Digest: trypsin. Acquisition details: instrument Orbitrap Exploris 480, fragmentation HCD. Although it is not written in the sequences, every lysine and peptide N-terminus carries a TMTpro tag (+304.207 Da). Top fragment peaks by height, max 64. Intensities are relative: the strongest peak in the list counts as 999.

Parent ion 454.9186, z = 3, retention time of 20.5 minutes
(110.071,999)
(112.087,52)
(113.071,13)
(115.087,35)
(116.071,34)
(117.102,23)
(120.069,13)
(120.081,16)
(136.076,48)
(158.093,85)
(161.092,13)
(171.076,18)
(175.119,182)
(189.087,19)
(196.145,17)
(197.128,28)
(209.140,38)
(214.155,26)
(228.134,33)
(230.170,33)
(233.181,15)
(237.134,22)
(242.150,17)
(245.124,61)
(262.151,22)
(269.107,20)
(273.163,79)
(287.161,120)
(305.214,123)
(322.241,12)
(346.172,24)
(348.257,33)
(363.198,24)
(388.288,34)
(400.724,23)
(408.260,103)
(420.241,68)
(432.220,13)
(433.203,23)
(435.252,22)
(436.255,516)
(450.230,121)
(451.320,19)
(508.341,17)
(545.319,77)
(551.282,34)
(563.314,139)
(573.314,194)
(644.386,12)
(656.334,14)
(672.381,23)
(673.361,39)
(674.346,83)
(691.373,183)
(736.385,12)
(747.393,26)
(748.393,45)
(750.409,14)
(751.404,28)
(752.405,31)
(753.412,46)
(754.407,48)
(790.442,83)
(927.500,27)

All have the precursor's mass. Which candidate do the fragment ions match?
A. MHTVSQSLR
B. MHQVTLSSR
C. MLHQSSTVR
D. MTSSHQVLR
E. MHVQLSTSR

E fits best. Matched fragment ions of the b and y series: 6 for A, 9 for B, 3 for C, 3 for D and 13 for E.

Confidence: 0.99
What each peak is:
110.071,H immonium
112.087,R-NH3 immonium
158.093,y_1-NH3
161.092,internal ST-CO
171.076,internal ST-H2O
175.119,y_1
189.087,internal ST
209.140,internal HV-CO
214.155,internal QL-CO
228.134,internal VQ
237.134,internal HV
242.150,internal QL
245.124,y_2-NH3
262.151,y_2
287.161,b_2^2
305.214,tag ion
346.172,y_3-NH3
363.198,y_3
400.724,b_4^2
408.260,a_1
432.220,y_4-H2O
433.203,y_4-NH3
436.255,b_1
450.230,y_4
545.319,a_2
563.314,y_5
573.314,b_2
644.386,a_3
672.381,b_3
673.361,y_6-H2O
674.346,y_6-NH3
691.373,y_6
790.442,y_7
927.500,y_8